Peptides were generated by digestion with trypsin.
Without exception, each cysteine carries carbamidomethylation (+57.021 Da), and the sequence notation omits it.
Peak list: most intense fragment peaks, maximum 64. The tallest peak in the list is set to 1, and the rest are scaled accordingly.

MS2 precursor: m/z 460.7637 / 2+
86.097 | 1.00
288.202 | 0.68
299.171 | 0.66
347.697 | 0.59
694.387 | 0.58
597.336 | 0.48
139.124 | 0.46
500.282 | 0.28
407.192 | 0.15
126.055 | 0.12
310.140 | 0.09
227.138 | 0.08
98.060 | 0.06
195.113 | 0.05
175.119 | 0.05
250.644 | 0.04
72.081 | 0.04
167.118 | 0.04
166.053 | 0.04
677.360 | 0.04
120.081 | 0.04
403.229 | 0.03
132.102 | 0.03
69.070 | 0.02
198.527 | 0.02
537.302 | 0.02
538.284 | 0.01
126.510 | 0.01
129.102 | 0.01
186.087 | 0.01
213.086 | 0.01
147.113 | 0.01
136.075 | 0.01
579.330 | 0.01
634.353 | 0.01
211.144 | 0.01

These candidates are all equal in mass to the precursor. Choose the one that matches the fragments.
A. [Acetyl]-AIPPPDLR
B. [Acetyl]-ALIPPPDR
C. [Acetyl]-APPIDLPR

Option: A; peptide: [Acetyl]-AIPPPDLR.

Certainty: confident
Marked peaks:
mz,ion
175.12,y1
288.20,y2
403.23,y3
500.28,y4
250.64,y4 2+
597.34,y5
299.17,y5 2+
694.39,y6
347.70,y6 2+
227.14,b2
677.36,y6-NH3
167.12,internal PP-CO
195.11,internal PP
211.14,internal IP
213.09,internal PD
310.14,internal PPD
407.19,internal PPPD
86.10,L/I immonium